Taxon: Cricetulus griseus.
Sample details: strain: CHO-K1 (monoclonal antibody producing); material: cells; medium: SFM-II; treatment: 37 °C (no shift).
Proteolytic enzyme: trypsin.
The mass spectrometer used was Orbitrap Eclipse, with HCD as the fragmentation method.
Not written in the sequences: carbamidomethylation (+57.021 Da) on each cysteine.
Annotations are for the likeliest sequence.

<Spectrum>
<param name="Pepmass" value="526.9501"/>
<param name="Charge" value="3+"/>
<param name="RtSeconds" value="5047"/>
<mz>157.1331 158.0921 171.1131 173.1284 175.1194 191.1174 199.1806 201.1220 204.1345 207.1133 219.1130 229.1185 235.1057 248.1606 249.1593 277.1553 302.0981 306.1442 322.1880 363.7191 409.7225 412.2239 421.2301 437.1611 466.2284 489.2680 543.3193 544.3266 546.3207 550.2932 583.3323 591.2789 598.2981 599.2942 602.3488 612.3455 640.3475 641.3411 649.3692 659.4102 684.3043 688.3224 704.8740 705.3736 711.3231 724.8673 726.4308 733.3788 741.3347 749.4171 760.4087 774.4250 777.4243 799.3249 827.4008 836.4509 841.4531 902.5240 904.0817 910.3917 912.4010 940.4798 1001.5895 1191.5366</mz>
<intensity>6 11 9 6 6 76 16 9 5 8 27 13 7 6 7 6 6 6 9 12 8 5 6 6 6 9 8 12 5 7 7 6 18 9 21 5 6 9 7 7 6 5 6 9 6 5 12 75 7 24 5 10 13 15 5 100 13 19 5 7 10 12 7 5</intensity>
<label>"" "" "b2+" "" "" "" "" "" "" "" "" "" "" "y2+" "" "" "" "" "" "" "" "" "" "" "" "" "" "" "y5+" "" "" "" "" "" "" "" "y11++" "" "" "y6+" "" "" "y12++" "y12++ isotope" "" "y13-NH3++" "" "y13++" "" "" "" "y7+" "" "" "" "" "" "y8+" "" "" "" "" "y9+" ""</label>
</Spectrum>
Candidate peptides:
- IGEDYVKDLGQLTK | 99%
PTMs: none
Calculated mass: 1577.8301 Da
Precursor mass error: -1.0 ppm
Intensity explained: 20%
Bond coverage: 9 of 13
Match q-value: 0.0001
Observed mass: 1577.828 Da
Probable co-eluting peptide: AFSFLNEVK (2+), giving b2+ 219.1130, b3+ 306.1442, y4+ 489.2680, y5+ 602.3488, y6+ 749.4171, y7+ 836.4509